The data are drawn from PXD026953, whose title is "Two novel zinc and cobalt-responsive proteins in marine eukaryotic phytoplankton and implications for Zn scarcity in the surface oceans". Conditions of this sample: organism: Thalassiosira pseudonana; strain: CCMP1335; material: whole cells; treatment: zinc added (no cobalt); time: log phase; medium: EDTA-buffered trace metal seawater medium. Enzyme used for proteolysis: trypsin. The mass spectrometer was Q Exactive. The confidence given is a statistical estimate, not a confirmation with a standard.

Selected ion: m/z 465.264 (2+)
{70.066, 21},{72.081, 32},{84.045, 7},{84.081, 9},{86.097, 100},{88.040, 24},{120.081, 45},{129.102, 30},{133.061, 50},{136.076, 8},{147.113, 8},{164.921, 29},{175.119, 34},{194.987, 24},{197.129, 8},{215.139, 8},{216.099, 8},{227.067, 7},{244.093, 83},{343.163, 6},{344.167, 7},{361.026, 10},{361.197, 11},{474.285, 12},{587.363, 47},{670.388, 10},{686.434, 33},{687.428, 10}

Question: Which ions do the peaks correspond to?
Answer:
- 175.119: y1+
- 361.197: y2+
- 474.285: y3+
- 587.363: y4+
- 686.434: y5+
- 244.093: b2+
- 343.163: b3+
- 344.167: y2-NH3+
- 227.067: b2-NH3+
- 88.040: a1+
- 216.099: a2+
- 72.081: Imm-V
- 84.045: Imm-Q-NH3
- 86.097: Imm-L/I

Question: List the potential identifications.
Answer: DQVLIWR
Probability correct: 98%

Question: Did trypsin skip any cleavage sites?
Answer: None present.

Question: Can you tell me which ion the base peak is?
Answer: At m/z 86.097: Imm-L/I, corresponding to the immonium ion of leucine or isoleucine.

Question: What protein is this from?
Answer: Phosphoglycerate mutase (PGAM1, B8C354, Thalassiosira pseudonana), residues 146 to 152; it is shared, with other genes numbering 2.

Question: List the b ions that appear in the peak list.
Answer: b2 and b3.